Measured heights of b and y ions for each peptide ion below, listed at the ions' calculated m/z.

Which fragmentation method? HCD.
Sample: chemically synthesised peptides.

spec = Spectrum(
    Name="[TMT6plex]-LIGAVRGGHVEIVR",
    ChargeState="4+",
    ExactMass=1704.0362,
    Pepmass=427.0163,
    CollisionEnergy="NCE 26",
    masses=[175.12, 274.19, 308.19, 343.25, 364.23, 387.27, 397.25, 417.24, 433.75, 440.26, 454.94, 477.31, 477.96, 513.36, 516.31, 545.84, 584.40, 595.37, 615.38, 625.36, 659.89, 681.90],
    heights=[60, 60, 160, 30, 340, 330, 80, 10, 20, 300, 10, 100, 30, 20, 440, 999, 20, 30, 60, 30, 20, 20],
    assignment=["y1", "y2", "y5 2+", "b1", "b9 3+", "y3", "b10 3+", "y12 3+", "y8 2+", "b11 3+", "y13 3+", "b8 2+", "b12 3+", "b3", "y4", "b9 2+", "b4", "b10 2+", "y5", "y12 2+", "b11 2+", "y13 2+"]
)

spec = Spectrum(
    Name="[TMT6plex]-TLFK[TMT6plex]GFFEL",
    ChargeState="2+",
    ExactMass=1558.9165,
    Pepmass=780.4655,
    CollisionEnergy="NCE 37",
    masses=[132.10, 261.14, 331.22, 444.30, 474.82, 503.33, 576.86, 591.37, 650.40, 714.92, 948.63, 969.56, 1005.65, 1116.63, 1152.72, 1229.71, 1299.79],
    heights=[30, 30, 689, 529, 450, 380, 919, 410, 629, 999, 40, 320, 50, 280, 50, 210, 20],
    assignment=["y1", "y2", "b1", "b2", "b4 2+", "b5 2+", "b6 2+", "b3", "b7 2+", "b8 2+", "b4", "y6", "b5", "y7", "b6", "y8", "b7"]
)

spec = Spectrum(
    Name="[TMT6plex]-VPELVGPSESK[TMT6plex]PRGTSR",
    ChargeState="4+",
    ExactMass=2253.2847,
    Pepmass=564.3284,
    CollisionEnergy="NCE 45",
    masses=[175.12, 262.15, 329.24, 337.19, 363.20, 373.23, 420.22, 426.29, 477.60, 496.61, 529.63, 555.33, 559.34, 567.33, 623.86, 642.69, 667.37, 668.42, 673.37, 715.90, 744.41, 767.49, 793.94, 824.51, 850.49, 915.01, 963.53],
    heights=[230, 20, 859, 30, 10, 60, 70, 30, 60, 110, 30, 999, 80, 10, 20, 10, 70, 360, 30, 130, 260, 30, 80, 20, 30, 20, 20],
    assignment=["y1", "y2", "b1", "y6 2+", "y3", "y8 3+", "y4", "b2", "y11 3+", "y12 3+", "y13 3+", "b3", "y8 2+", "y14 3+", "y9 2+", "y16 3+", "y10 2+", "b4", "y6", "y11 2+", "y12 2+", "b5", "y13 2+", "b6", "y14 2+", "y15 2+", "y16 2+"]
)

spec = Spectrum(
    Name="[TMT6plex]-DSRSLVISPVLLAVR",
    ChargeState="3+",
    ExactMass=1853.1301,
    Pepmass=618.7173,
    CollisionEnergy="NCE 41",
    masses=[175.12, 274.19, 294.67, 338.18, 345.20, 345.22, 384.26, 394.73, 427.78, 432.23, 444.26, 458.31, 500.80, 544.32, 571.39, 588.33, 592.85, 642.38, 670.46, 675.36, 698.92, 711.96, 755.48, 767.51, 788.45, 790.98, 840.52, 854.55, 887.51, 967.63, 1000.60, 1066.70, 1087.63, 1179.78, 1266.81, 1283.75, 1396.84],
    heights=[789, 90, 280, 230, 330, 40, 70, 340, 20, 60, 490, 260, 220, 480, 410, 20, 230, 999, 210, 10, 589, 10, 699, 599, 70, 60, 30, 490, 100, 250, 40, 100, 40, 50, 60, 30, 10],
    assignment=["y1", "y2", "b3 2+", "b4 2+", "b1", "y3", "y7 2+", "b5 2+", "y8 2+", "b2", "b6 2+", "y4", "b7 2+", "b8 2+", "y5", "b3", "b9 2+", "b10 2+", "y6", "b4", "b11 2+", "y13 2+", "y14 2+", "y7", "b5", "b13 2+", "b14 2+", "y8", "b6", "y9", "b7", "y10", "b8", "y11", "y12", "b10", "b11"]
)

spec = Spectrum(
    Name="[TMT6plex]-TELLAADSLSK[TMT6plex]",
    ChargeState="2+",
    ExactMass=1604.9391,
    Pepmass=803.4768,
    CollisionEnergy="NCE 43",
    masses=[331.22, 376.28, 460.26, 463.31, 573.34, 576.39, 663.42, 686.43, 757.47, 778.45, 828.50, 849.49, 920.53, 943.53, 1030.56, 1033.61, 1146.69, 1275.74],
    heights=[300, 290, 999, 310, 629, 80, 270, 380, 210, 70, 60, 100, 90, 150, 50, 40, 10, 10],
    assignment=["b1", "y1", "b2", "y2", "b3", "y3", "y4", "b4", "b5", "y5", "b6", "y6", "y7", "b7", "b8", "y8", "y9", "y10"]
)

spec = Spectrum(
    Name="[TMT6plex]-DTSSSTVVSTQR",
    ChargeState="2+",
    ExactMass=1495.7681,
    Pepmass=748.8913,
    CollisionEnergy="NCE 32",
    masses=[175.12, 303.18, 345.20, 404.23, 446.24, 491.26, 533.28, 590.33, 620.31, 689.39, 707.34, 808.39, 877.47, 907.46, 964.51, 1006.53, 1051.54, 1093.56, 1152.59, 1194.61, 1322.66],
    heights=[879, 140, 999, 120, 360, 320, 250, 220, 220, 130, 170, 599, 220, 949, 290, 869, 400, 270, 819, 80, 220],
    assignment=["y1", "y2", "b1", "y3", "b2", "y4", "b3", "y5", "b4", "y6", "b5", "b6", "y8", "b7", "y9", "b8", "y10", "b9", "y11", "b10", "b11"]
)

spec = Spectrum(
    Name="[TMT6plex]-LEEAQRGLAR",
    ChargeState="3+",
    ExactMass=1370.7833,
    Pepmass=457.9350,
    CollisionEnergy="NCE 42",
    masses=[175.12, 246.16, 286.68, 343.25, 350.71, 359.24, 386.23, 416.26, 450.75, 472.30, 478.77, 507.28, 515.28, 563.82, 599.34, 601.34, 672.38, 800.44, 1013.56],
    heights=[999, 210, 50, 430, 30, 90, 380, 629, 190, 649, 120, 160, 110, 90, 110, 500, 130, 50, 60],
    assignment=["y1", "y2", "y5 2+", "b1", "y6 2+", "y3", "y7 2+", "y4", "y8 2+", "b2", "b6 2+", "b7 2+", "y9 2+", "b8 2+", "b9 2+", "b3", "b4", "b5", "b7"]
)

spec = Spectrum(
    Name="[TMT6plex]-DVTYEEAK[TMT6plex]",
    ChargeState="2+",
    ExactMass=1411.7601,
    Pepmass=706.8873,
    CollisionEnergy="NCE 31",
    masses=[345.20, 376.28, 444.27, 447.31, 545.31, 576.36, 705.40, 708.38, 837.42, 868.46, 966.46, 969.51, 1037.50, 1068.58],
    heights=[989, 490, 829, 829, 549, 619, 529, 400, 609, 639, 739, 999, 320, 589],
    assignment=["b1", "y1", "b2", "y2", "b3", "y3", "y4", "b4", "b5", "y5", "b6", "y6", "b7", "y7"]
)

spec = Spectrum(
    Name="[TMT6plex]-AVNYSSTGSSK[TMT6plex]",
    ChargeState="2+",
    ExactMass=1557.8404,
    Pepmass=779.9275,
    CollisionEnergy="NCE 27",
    masses=[301.21, 376.28, 400.28, 463.31, 514.32, 607.36, 677.38, 708.41, 764.41, 795.44, 851.45, 882.47, 952.49, 1045.54, 1159.58, 1183.58, 1258.65],
    heights=[969, 280, 999, 290, 669, 470, 619, 400, 350, 500, 150, 859, 270, 320, 659, 150, 460],
    assignment=["b1", "y1", "b2", "y2", "b3", "y4", "b4", "y5", "b5", "y6", "b6", "y7", "b7", "y8", "y9", "b10", "y10"]
)